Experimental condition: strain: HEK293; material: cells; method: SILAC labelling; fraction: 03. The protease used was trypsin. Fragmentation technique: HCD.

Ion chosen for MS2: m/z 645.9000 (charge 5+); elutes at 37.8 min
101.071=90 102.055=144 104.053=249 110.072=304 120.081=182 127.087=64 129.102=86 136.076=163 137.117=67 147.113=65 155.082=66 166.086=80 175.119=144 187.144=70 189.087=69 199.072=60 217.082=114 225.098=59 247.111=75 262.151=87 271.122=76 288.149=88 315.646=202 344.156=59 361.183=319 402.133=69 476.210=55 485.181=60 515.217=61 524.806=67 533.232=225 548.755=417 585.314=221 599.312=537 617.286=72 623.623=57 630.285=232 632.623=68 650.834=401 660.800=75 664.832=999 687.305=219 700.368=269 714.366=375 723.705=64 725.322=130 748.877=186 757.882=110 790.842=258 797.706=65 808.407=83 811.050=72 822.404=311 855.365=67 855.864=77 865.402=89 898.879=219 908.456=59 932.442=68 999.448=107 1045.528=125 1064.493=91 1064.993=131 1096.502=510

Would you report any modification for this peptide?
Yes. Present: oxidation on M13.

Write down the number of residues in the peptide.
The peptide has 31 residues.

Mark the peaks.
{"imm(Q)": 101.071, "imm(E)": 102.055, "imm(M)": 104.053, "imm(H)": 110.072, "internal PG-CO": 127.087, "internal PG": 155.082, "y1": 175.119, "internal SE-CO": 189.087, "internal SE-H2O": 199.072, "internal SE": 217.082, "internal SH": 225.098, "internal M[+15.9949]V": 247.111, "b2-NH3": 271.122, "b2": 288.149, "y6²⁺": 315.646, "y7²⁺": 344.156, "y3": 361.183, "y4": 476.210, "internal MESH": 485.181, "y5-H2O": 515.217, "y5": 533.232, "y11²⁺": 548.755, "y12²⁺": 617.286, "y6": 630.285, "y13²⁺": 660.800, "y7": 687.305, "y14²⁺": 725.322, "y15²⁺": 790.842, "y16²⁺": 855.365, "y16²⁺+i": 855.864, "y17²⁺": 898.879, "y10": 999.448, "y11": 1096.502}

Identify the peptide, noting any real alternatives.
MRPGTGAERGGLM[+15.9949]VSEMESHPPSQGPGDGER (secure)

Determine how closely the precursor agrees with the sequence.
The calculated m/z is 645.8952, so the error is +7.4 ppm.

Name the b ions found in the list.
b2.

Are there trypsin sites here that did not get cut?
Uncut after R9; total 1.